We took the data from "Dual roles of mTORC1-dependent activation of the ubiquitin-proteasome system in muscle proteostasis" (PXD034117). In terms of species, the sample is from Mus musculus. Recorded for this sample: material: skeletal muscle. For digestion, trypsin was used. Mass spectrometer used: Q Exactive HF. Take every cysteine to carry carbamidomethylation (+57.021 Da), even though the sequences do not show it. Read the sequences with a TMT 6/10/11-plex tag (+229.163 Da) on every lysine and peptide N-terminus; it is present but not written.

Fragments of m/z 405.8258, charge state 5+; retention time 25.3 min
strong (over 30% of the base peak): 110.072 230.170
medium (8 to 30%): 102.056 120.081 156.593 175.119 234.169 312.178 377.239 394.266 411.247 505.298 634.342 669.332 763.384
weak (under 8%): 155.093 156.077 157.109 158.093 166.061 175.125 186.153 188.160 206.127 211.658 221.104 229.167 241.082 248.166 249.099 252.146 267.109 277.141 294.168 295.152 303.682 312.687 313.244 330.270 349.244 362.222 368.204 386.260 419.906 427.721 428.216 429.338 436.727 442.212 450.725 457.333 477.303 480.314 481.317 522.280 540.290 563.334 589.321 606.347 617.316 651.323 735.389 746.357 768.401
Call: FQEEHKVEEVHR (prob. 0.99)
Mods: only the fixed ones | Elemental formula: C84[13C]8H143N23[15N]2O26 | Calculated mass: 2024.0845 Da | Precursor error: +4.0 ppm | Taxon: Mus musculus
Assigned peaks: {"intact tag": 230.170, "imm. H": 110.072, "y1+": 175.119, "y2+": 312.178, "imm. E": 102.056, "b1+": 377.239, "imm. F": 120.081, "b2+": 505.298, "b4+": 763.384, "y2++": 156.593, "b3+": 634.342, "y5+": 669.332, "y3+": 411.247, "a1+": 349.244, "y4+": 540.290, "b5++": 450.725, "a3+": 606.347, "b6+++": 419.906, "y7++": 563.334, "int EH-H2O": 249.099, "y6+": 768.401, "b4-NH3+": 746.357, "y2-NH3+": 295.152, "a4+": 735.389, "b3-NH3+": 617.316, "b5-NH3++": 442.212, "a2+": 477.303, "y1-NH3+": 158.093, "int KV-CO": 429.338, "int KV": 457.333, "y3++": 206.127, "y4-H2O+": 522.280, "y2-H2O+": 294.168, "y1-H2O+": 157.109, "y5-H2O+": 651.323, "int EH": 267.109}